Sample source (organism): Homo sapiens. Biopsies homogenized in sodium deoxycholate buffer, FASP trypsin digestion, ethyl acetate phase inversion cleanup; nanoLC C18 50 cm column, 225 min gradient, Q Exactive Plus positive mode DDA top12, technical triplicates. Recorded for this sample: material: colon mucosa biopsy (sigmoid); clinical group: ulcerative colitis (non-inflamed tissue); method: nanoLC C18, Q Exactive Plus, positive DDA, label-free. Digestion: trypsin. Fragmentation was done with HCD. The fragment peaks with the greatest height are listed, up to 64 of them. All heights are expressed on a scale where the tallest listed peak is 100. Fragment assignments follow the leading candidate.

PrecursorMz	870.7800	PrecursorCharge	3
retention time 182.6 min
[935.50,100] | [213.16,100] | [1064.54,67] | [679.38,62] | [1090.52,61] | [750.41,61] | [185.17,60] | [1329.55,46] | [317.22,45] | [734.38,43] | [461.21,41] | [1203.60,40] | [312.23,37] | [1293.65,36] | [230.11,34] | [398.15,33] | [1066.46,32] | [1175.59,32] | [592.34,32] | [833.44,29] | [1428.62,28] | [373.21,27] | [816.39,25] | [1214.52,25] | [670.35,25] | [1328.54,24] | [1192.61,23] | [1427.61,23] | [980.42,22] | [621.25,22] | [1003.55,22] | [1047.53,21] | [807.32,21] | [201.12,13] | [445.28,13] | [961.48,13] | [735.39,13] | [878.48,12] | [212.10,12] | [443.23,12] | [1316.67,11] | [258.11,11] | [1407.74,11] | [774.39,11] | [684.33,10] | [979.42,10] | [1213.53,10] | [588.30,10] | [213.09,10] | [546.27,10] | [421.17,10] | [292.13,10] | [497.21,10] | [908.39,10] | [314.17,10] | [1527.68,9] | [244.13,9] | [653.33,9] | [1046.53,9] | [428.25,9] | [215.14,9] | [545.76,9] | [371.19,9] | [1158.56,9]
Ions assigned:
- internal TQ-H2O, 212.10
- internal LT, 215.14
- internal TQ, 230.11
- b2, 244.13
- internal QE, 258.11
- internal YQ, 292.13
- y3, 317.22
- internal YQE, 421.17
- y4-NH3, 428.25
- b4, 443.23
- y4, 445.28
- b9++, 545.76
- y5, 592.34
- b6-NH3, 653.33
- b6, 670.35
- y6, 679.38
- y7, 750.41
- b7-NH3, 816.39
- y8, 878.48
- y9, 935.50
- b8, 961.48
- y10-H2O, 1046.53
- y10-H2O isotope, 1047.53
- y10, 1064.54
- b9, 1090.52
- b21++, 1175.59
- y11, 1192.61
- b10, 1203.60
- y12, 1293.65
- b11, 1316.67
Sequences that fit:
1) DKAQNLYQELLTQEGQASFQGLK isolated at M+1 | probable
Cleavages seen: 17 of 22
Protein match: Apolipoprotein B-100 (APOB, P04114)
Organism: Homo sapiens